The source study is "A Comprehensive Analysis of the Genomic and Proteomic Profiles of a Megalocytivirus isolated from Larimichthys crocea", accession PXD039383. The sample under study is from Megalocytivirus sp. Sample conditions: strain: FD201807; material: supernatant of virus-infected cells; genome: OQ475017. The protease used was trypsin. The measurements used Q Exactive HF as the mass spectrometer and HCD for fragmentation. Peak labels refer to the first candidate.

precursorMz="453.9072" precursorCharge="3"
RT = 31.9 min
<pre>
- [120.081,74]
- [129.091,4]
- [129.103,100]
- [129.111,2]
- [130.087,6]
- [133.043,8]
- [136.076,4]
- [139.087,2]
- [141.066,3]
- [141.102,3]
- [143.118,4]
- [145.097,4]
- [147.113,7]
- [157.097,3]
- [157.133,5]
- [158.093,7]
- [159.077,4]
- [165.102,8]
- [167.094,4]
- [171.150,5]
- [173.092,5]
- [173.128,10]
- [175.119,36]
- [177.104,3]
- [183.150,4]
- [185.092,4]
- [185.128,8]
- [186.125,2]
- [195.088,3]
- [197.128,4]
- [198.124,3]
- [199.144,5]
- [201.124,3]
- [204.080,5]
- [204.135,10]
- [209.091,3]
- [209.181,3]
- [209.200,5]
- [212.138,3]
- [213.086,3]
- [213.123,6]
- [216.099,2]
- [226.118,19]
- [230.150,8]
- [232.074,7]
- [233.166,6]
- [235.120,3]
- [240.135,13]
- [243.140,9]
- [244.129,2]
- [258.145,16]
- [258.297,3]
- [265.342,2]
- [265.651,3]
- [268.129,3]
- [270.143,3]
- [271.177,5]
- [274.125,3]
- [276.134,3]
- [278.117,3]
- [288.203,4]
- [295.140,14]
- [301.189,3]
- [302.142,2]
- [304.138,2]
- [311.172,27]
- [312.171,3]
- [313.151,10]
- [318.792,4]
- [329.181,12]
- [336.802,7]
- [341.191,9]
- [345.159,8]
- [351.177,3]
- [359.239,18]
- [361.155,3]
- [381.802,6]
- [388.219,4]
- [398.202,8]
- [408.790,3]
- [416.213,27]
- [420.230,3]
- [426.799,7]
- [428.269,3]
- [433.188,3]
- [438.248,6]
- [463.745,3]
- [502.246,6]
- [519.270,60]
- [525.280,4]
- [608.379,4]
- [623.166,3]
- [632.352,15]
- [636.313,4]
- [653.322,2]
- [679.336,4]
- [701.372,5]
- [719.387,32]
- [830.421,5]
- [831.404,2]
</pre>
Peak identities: {"y1": 175.119, "y2": 288.203, "y3": 359.239, "y4": 519.270, "y5": 632.352, "y6": 719.387, "b1": 157.097, "b2": 258.145, "b3": 329.181, "b4": 416.213, "y1-NH3": 158.093, "y2-NH3": 271.177, "y4-NH3": 502.246, "y6-H2O": 701.372, "y7-NH3": 830.421, "y8-H2O++": 463.745, "b2-H2O": 240.135, "b3-H2O": 311.172, "b4-H2O": 398.202, "a1": 129.103, "a2": 230.150, "a3": 301.189, "a4": 388.219, "int AS-H2O": 141.066, "int TA-CO": 145.097, "int AL-CO": 157.133, "int AS": 159.077, "int TA": 173.092, "int SL-CO": 173.128, "int SP": 185.092, "int AL": 185.128, "int PQ-CO": 198.124, "int SL": 201.124, "int C(+57.02)A-CO": 204.080, "int QS": 216.099, "int PQ": 226.118, "int C(+57.02)A": 232.074, "int SPQ-H2O": 295.140, "int SPQ": 313.151, "int LC(+57.02)A": 345.159, "int SLC(+57.02)": 361.155, "immonium C(cam)": 133.043}
Best match: (+57.02)-VTASPQSLC(+57.02)ALR, fairly confident
Monoisotopic mass: 1358.6976 Da | Error: +1.6 ppm | Intensity explained: 64% | Cleavages seen: 10 of 11 | From protein: Alpha-2-macroglobulin (A2M, Q7SIH1) | Protein positions: 587-598 | Order not shown by the fragments: P5-Q6